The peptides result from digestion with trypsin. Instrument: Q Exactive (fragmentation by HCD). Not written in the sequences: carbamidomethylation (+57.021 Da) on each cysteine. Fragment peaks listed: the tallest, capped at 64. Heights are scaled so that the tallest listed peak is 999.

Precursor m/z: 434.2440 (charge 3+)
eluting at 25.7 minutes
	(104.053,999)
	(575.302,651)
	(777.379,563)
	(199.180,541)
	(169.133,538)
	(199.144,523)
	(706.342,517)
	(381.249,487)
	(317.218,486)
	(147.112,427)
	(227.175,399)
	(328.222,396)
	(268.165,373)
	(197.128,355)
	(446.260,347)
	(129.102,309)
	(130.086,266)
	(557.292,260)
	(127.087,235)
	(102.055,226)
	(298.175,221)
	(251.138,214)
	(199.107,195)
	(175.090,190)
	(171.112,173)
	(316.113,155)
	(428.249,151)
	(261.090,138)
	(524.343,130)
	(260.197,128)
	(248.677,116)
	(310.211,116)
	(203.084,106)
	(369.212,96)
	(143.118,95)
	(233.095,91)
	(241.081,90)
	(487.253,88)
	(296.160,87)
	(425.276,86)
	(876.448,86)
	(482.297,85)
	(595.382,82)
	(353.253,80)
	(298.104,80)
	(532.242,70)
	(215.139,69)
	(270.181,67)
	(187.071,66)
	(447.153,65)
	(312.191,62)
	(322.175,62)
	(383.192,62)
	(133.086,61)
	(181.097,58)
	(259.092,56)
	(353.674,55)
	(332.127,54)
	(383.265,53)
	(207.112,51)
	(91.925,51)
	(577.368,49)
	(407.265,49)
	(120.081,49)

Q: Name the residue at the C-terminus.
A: Lysine [K].

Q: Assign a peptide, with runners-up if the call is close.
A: LITPVAMEEGLK
Match probability: 0.99
Other possibilities: n/a

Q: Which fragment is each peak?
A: 104.053 (Imm-M), 575.302 (y_5), 777.379 (y_7), 199.180 (a_2), 169.133 (internal-PV-CO), 706.342 (y_6), 317.218 (y_3), 147.112 (y_1), 227.175 (b_2), 328.222 (b_3), 268.165 (internal-PVA), 197.128 (internal-PV), 446.260 (y_4), 129.102 (y_1-H2O), 130.086 (y_1-NH3), 557.292 (y_5-H2O), 102.055 (Imm-E), 298.175 (internal-TPV), 199.107 (internal-TP), 175.090 (internal-AM-CO), 171.112 (internal-VA), 316.113 (internal-EEG), 428.249 (y_4-H2O), 261.090 (internal-ME), 524.343 (b_5), 260.197 (y_2), 310.211 (b_3-H2O), 203.084 (internal-AM), 369.212 (internal-TPVA), 143.118 (internal-VA-CO), 233.095 (internal-ME-CO), 241.081 (internal-EE-H2O), 487.253 (y_9++), 425.276 (b_4), 876.448 (y_8), 595.382 (b_6), 298.104 (internal-EEG-H2O), 215.139 (internal-IT), 187.071 (internal-EG), 447.153 (internal-MEEG), 312.191 (internal-ITP), 181.097 (internal-TP-H2O), 259.092 (internal-EE), 353.674 (y_6++), 332.127 (internal-AME), 577.368 (b_6-H2O), 407.265 (b_4-H2O)

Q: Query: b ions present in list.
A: b2, b3, b4, b5 and b6.